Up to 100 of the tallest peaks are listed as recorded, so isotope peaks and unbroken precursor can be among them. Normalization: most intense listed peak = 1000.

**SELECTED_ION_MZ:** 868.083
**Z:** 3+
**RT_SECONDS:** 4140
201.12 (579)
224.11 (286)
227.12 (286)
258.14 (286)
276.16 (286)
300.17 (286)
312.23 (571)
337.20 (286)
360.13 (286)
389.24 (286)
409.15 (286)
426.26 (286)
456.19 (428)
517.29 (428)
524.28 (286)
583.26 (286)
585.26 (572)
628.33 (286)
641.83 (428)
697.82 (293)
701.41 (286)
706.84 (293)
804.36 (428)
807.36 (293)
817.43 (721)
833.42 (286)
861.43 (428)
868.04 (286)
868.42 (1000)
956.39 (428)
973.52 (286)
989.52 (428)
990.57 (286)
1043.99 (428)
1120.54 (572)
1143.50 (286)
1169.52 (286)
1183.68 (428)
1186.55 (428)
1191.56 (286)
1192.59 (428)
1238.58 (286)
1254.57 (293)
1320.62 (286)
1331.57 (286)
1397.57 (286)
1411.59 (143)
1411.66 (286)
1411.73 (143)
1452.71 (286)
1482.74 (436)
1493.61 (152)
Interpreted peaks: y2 (276.16), y3 (389.24), y4 (517.29), y6 (701.41), y7 (861.43), y8 (989.52), y9 (1120.54), y10 (1191.56), y11 (1320.62), b10 (1169.52), b10^2+ (585.26), b12 (1411.66), b14^2+ (807.36), y2-18 (258.14), b12-17^2+ (697.82), ALQL internal (426.26)
Hits: {"KPERDEWGNGLEAMQC[Carbamidomethyl]ALQLEK": "90%"}
Molecular formula: C110H176N32O37S2
Calculated mass: 2601.2316 Da
Backbone bonds with an ion: 10 of 21
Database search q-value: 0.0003
Precursor neutral mass: 2601.227 Da
Order not fixed by the main ion series: K1-G10, A17-L18, E21-K22

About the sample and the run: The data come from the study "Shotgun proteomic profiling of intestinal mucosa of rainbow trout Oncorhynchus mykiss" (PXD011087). Origin (species): Oncorhynchus mykiss. Sample conditions: material: posterior intestinal mucosa; treatment: mock exposure (sterile tryptic soya broth); time: 3 days post exposure; extract: FASP tryptic digest. For digestion, trypsin was used. Mass spectrometer: TripleTOF 5600.